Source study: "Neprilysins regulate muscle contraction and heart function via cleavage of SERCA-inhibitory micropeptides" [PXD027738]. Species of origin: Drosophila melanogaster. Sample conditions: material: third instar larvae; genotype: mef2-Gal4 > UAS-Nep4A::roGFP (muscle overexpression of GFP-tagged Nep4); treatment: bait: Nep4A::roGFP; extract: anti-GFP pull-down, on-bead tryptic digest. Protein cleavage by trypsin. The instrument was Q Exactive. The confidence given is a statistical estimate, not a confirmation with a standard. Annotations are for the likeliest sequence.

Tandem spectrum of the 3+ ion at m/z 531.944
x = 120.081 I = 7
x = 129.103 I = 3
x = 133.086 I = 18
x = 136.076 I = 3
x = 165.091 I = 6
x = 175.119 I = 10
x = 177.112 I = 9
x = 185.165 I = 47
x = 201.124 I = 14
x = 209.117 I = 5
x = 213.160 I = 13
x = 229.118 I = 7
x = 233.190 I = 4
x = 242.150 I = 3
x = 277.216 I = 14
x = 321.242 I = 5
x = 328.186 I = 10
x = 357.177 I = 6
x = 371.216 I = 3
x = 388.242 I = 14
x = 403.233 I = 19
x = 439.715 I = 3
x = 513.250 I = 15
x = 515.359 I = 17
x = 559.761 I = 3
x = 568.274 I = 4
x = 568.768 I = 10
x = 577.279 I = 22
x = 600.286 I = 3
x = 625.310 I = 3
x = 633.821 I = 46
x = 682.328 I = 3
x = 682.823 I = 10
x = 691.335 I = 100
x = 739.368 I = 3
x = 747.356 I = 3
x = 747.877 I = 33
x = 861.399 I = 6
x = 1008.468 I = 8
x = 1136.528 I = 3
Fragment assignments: {"120.08": "imm. F", "175.12": "y1", "185.17": "a2", "201.12": "int. LD-CO", "213.16": "b2", "229.12": "int. LD", "242.15": "int. IQ", "328.19": "b3", "357.18": "int. DIQ", "371.22": "y3-NH3", "388.24": "y3", "439.72": "y7(2+)", "513.25": "y8(2+)", "568.27": "y9-H2O(2+)", "568.77": "y9-NH3(2+)", "577.28": "y9(2+)", "600.29": "y5-NH3", "625.31": "y10-NH3(2+)", "633.82": "y10(2+)", "682.33": "y11-H2O(2+)", "682.82": "y11-NH3(2+)", "691.34": "y11(2+)", "739.37": "y12-NH3(2+)", "747.36": "y6-NH3", "747.88": "y12(2+)", "861.40": "y7-NH3", "1008.47": "y8-NH3", "1136.53": "y9-NH3"}
Top hit: VLDIQFNFNDGRR
Conf.: 0.99
Organism: Drosophila melanogaster
Precursor neutral mass: 1592.810 Da
Order not fixed by the main ion series: N7-D10, G11-R12